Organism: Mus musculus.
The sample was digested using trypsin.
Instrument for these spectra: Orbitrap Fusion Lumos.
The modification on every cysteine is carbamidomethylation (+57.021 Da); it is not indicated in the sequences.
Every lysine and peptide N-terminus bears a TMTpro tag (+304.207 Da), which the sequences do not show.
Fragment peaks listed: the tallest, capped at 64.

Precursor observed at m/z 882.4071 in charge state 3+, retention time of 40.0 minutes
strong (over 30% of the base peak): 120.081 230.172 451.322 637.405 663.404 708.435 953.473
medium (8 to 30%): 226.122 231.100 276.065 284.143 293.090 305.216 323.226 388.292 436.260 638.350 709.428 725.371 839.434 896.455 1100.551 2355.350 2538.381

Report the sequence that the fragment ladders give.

Precursor (3+) at m/z 882.4071: neutral mass 2644.199 Da.

y series, C-terminal end first, starting from the mass of water plus a proton (19.018):
y1 451.322: +432.304 = K(+304.21)
y2 637.405: +186.083 = W
y3 708.435: +71.030 = A
Subtracting the last y ion from MH+: 1936.77 = unidentified residues

b series, reading in from the N-terminus, initial value a proton (1.007):
b1 436.260: +435.253 = M with the terminal +304.21
b3 638.350: +202.090 = a gap that may be A + M, or T + T (this step gives no order)
b4 725.371: +87.021 = S
b? 839.434: +114.063 = unidentified residues
b? 896.455: +57.021 = G
b? 953.473: +57.018 = G
b? 1100.551: +147.078 = F

Given the precursor mass, the b ion at 1100.551 and the y ion at 708.435 break bonds that are 837.23 apart: unidentified residues

These steps get as far as M(202.090 Da)S(114.063 Da)GGF(837.23 Da)AWK, leaving the gaps open.

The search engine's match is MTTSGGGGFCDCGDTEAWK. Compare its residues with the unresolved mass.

202.090: TT, 202.095 by calculation
114.063: GG, 114.043 by calculation
837.23: C(+57.02)DC(+57.02)GDTE, 837.227 by calculation
Total: 2644.185 Da calculated, 2644.199 Da from the precursor.

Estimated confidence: 0.99
Peak annotations:
- 120.081: imm(F)
- 231.100: TE internal
- 276.065: CD internal
- 305.216: intact tag
- 436.260: b1
- 451.322: y1
- 637.405: y2
- 638.350: b3
- 708.435: y3
- 725.371: b4
- 839.434: b6
- 896.455: b7
- 953.473: b8
- 1100.551: b9